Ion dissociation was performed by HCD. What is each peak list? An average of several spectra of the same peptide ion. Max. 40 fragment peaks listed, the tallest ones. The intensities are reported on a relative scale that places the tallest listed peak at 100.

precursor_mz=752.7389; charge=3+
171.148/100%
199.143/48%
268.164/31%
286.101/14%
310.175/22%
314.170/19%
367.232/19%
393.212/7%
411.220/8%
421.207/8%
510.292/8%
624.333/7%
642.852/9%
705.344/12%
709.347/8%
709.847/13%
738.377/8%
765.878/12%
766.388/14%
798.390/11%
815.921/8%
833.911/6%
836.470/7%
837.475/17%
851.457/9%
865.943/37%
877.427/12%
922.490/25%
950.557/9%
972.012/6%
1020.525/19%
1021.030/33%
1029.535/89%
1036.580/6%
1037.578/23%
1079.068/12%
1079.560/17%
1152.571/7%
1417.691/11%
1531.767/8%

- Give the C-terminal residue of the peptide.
  Residue: lysine (K).

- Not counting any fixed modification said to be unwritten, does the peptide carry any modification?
  Yes. On the peptide: formylation on S3.

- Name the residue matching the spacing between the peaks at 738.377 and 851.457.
  Here the gap is 113.080, a match for leucine or isoleucine (L/I) with its residue mass of 113.084.

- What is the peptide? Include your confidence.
  VVS[Formyl]VLTVLHQDWLNGKEYK (95%)

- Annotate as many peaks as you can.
  - 310.175: y2
- 624.333: y5
- 738.377: y6
- 851.457: y7
- 1152.571: y9
- 1417.691: y11
- 709.347: y11++
- 765.878: y12++
- 865.943: y14++
- 922.490: y15++
- 972.012: y16++
- 1029.535: y17++
- 1079.068: y18++
- 199.143: b2
- 314.170: b3
- 421.207: y3-H2O
- 1020.525: y8-NH3
- 1021.030: y17-NH3++
- 171.148: a2
- 709.847: y11++ isotope
- 766.388: y12++ isotope
- 1079.560: y18++ isotope

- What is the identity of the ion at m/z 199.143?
  The signal at m/z 199.143 is annotated b2: the first 2 residues (VV), charge 1+.

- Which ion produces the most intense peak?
  m/z 171.148 is due to a2, that is, the first 2 residues (VV), charge 1+, minus CO.

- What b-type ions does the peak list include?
  b2 and b3.

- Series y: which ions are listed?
  y2, y5, y6, y7, y9, y11, y12, y14, y15, y16, y17 and y18.